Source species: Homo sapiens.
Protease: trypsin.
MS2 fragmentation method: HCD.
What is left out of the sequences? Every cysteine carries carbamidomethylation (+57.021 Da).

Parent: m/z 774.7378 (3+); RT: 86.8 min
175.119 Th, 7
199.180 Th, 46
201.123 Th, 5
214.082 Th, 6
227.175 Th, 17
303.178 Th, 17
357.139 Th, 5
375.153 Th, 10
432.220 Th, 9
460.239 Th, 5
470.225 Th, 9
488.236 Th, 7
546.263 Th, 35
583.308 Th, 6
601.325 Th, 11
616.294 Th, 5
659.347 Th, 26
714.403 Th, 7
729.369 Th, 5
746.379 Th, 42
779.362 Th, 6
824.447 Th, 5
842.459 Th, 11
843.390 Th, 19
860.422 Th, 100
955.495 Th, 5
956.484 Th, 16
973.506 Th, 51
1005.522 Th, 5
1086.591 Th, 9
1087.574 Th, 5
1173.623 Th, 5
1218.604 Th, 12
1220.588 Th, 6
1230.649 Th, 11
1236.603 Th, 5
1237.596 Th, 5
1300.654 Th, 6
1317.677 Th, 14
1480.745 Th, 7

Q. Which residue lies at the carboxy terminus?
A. Arginine, R.

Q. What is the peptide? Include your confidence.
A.
- LISATDIQYSGSLLNSLNEQR - almost certain

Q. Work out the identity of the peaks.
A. y1 = 175.119, a2 = 199.180, internal-IS = 201.123, b2 = 227.175, y2 = 303.178, internal-SATD = 375.153, y3 = 432.220, y4 = 546.263, b6-H2O = 583.308, b6 = 601.325, y5 = 659.347, b7 = 714.403, y6 = 746.379, b8-H2O = 824.447, b8 = 842.459, y7-NH3 = 843.390, y7 = 860.422, y8-H2O = 955.495, y8-NH3 = 956.484, y8 = 973.506, b9 = 1005.522, y9 = 1086.591, y10 = 1173.623, b12-H2O = 1218.604, y11 = 1230.649, b12 = 1236.603, b12 isotope = 1237.596, y12-NH3 = 1300.654, y12 = 1317.677, y13 = 1480.745

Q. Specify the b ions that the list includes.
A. b2, b6, b7, b8, b9 and b12.